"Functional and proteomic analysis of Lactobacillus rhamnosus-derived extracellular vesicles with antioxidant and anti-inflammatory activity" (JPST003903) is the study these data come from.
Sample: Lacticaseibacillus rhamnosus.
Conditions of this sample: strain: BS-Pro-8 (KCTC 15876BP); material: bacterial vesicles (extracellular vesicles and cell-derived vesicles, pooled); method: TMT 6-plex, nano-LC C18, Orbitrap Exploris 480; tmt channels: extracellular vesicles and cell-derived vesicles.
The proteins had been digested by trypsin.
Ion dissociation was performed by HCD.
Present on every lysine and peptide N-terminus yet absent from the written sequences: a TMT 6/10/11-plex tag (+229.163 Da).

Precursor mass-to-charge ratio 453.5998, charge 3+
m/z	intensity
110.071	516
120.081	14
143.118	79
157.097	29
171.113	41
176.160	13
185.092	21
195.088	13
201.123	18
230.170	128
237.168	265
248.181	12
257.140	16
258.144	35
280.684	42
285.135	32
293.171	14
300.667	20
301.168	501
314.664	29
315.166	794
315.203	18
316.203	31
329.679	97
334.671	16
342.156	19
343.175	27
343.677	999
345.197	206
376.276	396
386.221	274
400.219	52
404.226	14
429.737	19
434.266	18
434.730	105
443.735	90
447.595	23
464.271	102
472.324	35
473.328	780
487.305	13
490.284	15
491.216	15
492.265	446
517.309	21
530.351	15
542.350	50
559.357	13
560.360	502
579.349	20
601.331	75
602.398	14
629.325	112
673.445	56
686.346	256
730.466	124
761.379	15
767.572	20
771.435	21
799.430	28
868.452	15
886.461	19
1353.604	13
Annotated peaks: b4++ (343.677), b3++ (315.166), y2 (473.328), immonium H (110.071), y3 (560.360), b2 (492.265), y1 (376.276), y2++ (237.168), b4 (686.346), b1 (345.197), cleaved tag (230.170), y5 (730.466), b3 (629.325), b6-H2O++ (434.730), a2 (464.271), b6++ (443.735), internal GI-CO (143.118), a3 (601.331), y4 (673.445), b5++ (400.219), y3-H2O (542.350), y3++ (280.684), internal GI (171.113), internal GIS (258.144), internal FH (285.135), internal SP-CO (157.097), b5 (799.430), precursor-H2O+++ (447.595), a5 (771.435), internal SP (185.092), b6 (886.461), internal FHG (342.156), y6++ (434.266), internal IS (201.123), b4-H2O++ (334.671), internal FH-CO (257.140), b6-H2O (868.452), immonium F (120.081), internal HG (195.088)
Candidates, best first:
* DFHGISPK, probability 99%
Molecular formula: C57[13C]8H101N13[15N]2O16; Calculated mass: 1357.7760 Da; Error: +1.2 ppm; Backbone bonds with an ion: 7 of 7